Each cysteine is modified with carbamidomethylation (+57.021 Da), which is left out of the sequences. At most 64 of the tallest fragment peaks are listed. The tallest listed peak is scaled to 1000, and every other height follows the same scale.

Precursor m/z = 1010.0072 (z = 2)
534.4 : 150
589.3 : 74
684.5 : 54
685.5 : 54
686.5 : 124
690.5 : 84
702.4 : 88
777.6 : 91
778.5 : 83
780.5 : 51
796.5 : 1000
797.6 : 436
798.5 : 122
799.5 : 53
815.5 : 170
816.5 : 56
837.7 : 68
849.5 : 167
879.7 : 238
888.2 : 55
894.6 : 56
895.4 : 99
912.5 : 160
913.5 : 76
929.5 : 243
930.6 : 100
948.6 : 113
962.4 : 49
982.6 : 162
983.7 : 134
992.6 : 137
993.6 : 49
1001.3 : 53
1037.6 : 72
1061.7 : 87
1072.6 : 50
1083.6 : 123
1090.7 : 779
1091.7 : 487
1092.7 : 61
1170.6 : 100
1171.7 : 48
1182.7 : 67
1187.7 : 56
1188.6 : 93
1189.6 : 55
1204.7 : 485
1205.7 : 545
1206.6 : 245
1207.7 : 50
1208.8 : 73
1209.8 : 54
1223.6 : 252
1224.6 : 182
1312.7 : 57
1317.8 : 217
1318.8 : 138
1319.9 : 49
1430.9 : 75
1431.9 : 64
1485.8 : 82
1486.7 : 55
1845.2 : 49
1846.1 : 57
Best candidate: DETNEILNPTDSGVFLVR (prob. 0.99)
PTMs: none
Formula: C87H139N23O32
Calculated mass: 2017.9956 Da
Mass error: +2.1 ppm
Explained intensity: 44%
Backbone bonds with an ion: 10 of 17
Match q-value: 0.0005
From protein: Adapter molecule Crk (A0A8W8NIS0)
Neutral mass: 2018.000 Da
Residues whose order the peaks leave open: D1-E2, P9-D11, G13-V14, F15-R18
Assignments:
y4 534.4
b5 589.3
b6-H2O 684.5
y6 690.5
b6 702.4
y7 777.6
y14^2 780.5
b7 815.5
b7+i 816.5
y15^2 837.7
y16^2 888.2
b8-NH3 912.5
b8-NH3+i 913.5
b8 929.5
b8+i 930.6
precursor-H2O^2 1001.3
y10-H2O 1072.6
y10 1090.7
y10+i 1091.7
y11-NH3 1187.7
y11 1204.7
b12-NH3 1312.7
y12 1317.8
y12+i 1318.8
y13 1430.9
y13+i 1431.9
b14 1485.8
b14+i 1486.7

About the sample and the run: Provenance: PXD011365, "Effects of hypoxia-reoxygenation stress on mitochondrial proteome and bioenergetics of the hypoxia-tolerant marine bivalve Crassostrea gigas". Sample species: Magallana gigas. Sample details: material: gill mitochondria; extract: phosphoprotein-enriched mitochondrial proteins. The sample was digested using trypsin. MS2 resolution: low (0.5 m/z tolerance).